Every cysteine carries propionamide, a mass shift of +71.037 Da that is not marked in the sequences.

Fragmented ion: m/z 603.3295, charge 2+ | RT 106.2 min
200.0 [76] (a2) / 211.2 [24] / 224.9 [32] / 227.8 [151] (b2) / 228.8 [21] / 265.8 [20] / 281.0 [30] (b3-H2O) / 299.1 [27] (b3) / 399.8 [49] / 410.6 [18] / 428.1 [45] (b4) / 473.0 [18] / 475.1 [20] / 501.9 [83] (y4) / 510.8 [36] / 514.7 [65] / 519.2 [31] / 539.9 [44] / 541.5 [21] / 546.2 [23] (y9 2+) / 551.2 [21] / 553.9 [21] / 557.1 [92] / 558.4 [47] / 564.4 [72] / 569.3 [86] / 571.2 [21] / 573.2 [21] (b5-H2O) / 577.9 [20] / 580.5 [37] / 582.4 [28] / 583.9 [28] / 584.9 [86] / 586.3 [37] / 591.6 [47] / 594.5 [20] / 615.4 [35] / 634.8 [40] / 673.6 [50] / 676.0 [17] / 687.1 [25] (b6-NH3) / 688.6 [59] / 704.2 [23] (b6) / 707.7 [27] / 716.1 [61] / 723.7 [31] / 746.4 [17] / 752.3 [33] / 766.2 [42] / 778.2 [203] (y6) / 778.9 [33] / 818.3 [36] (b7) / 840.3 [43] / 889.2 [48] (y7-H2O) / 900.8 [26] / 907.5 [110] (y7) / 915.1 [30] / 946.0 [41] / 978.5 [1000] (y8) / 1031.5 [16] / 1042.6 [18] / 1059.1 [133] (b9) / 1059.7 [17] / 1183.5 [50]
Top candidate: NIAEYLNQLK
Match probability: 0.99
Next best: none
Mods: none | Molecular formula: C54H88N14O17 | Calculated mass: 1204.6452 Da | Mass error: -0.6 ppm | Share of listed intensity explained: 54% | Taxon: Desulfovibrio falkowii | Order taken from the database: Y5-L6, Q8-L9

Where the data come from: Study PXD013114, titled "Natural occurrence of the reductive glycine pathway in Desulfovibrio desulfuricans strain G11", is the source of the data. The sample originates from Desulfovibrio falkowii. Tests whether Desulfovibrio desulfuricans strain G11 fixes CO2 through the reductive glycine pathway. Label-free proteomes of cells grown autotrophically (H2/CO2/sulphate) were compared with cells grown heterotrophically with added acetate (acetate/H2/CO2/sulphate), in biological replicates; only two heterotrophic runs are in this set. Conditions of this sample: strain: G11 (DSM 7057); material: cells; medium: heterotrophic (acetate/H2/CO2/sulphate); time: late exponential phase. Peptides were produced with trypsin as the protease. Fragmentation by CID; spectra measured on LTQ Orbitrap. Expect fragment mass errors of up to 0.5 m/z.